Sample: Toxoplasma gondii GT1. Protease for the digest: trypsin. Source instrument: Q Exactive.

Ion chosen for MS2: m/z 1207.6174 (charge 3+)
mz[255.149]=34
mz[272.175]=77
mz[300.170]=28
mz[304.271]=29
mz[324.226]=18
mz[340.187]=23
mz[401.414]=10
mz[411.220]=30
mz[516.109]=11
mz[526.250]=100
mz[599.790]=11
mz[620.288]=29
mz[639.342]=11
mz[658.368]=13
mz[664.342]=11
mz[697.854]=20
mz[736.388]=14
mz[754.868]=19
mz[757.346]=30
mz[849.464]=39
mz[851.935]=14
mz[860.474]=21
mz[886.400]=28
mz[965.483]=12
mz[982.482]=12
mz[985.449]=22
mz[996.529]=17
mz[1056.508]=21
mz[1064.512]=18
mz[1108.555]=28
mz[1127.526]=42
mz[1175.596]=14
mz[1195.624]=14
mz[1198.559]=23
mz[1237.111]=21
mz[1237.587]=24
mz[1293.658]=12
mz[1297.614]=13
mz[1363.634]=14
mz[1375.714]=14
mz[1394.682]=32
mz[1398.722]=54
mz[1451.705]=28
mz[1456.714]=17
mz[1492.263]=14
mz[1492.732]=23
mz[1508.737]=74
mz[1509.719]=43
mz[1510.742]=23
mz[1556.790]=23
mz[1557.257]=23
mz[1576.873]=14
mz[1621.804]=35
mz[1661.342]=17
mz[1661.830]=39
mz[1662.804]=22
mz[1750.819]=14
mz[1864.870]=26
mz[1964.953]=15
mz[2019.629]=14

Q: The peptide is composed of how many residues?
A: The peptide has 34 residues.

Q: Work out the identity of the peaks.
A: 620.288 (y6) | 757.346 (y7) | 886.400 (y8) | 985.449 (y9) | 1056.508 (y10) | 1127.526 (y11) | 1198.559 (y12) | 599.790 (y12++) | 1297.614 (y13) | 1394.682 (y14) | 697.854 (y14++) | 1451.705 (y15) | 1508.737 (y16) | 754.868 (y16++) | 1621.804 (y17) | 1864.870 (y19) | 982.482 (y20++) | 1237.111 (y24++) | 1293.658 (y25++) | 1398.722 (y27++) | 1661.342 (y32++) | 300.170 (b2) | 639.342 (b5) | 1492.263 (b28-H2O++) | 272.175 (a2) | 324.226 (LPL internal) | 340.187 (PLE internal) | 411.220 (PLEA internal) | 526.250 (PLEAD internal) | 1661.830 (y32++ isotope)

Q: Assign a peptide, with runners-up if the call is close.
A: WLPLEADPLLFAQYVNELGGPVAAAVEHGGETEK (confident, 99%)

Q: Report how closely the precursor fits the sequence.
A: With a calculated m/z of 1207.6139, the error comes to +2.9 ppm.